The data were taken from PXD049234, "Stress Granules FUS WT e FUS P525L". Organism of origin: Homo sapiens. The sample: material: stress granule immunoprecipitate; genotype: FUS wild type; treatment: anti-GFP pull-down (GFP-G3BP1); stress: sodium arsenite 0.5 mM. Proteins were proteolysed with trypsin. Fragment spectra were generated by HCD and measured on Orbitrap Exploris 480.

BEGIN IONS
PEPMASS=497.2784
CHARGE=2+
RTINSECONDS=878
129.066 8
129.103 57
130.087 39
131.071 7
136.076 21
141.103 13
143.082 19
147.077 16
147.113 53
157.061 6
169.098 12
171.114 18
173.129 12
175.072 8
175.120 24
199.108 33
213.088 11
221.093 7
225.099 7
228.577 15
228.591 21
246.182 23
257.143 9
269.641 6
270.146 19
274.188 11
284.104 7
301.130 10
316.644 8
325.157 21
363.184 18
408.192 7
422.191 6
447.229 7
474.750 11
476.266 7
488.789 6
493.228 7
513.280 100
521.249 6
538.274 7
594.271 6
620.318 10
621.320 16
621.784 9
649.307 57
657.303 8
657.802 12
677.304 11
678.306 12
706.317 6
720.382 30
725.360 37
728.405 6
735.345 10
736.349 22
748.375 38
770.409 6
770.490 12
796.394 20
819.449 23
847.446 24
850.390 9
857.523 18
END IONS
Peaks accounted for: 147.113 y_1 +K | 246.182 y_2 +V | 521.249 b_4 | 649.307 b_5 +Q | 325.157 b_5++ | 748.375 b_6 +V | 847.446 b_7 +V | 129.103 y_1-H2O | 130.087 y_1-NH3 | 316.644 b_5-NH3++ | 720.382 a_6 | 819.449 a_7 | 136.076 immonium Y
Top hit: SRYNQVVK, probable
Precursor mass error: +1.9 ppm
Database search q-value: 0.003
From protein: Outer dense fiber protein 2 (ODF2, Q5BJF6)
Position in protein: 446-453
Organism: Homo sapiens
Neutral mass: 992.542 Da
Likely interfering peptide: TPAPDPGSPR (2+), giving 175.120 y_1 | 199.108 b_2 | 270.146 b_3 | 513.280 y_5 | 725.360 y_7 | 796.394 y_8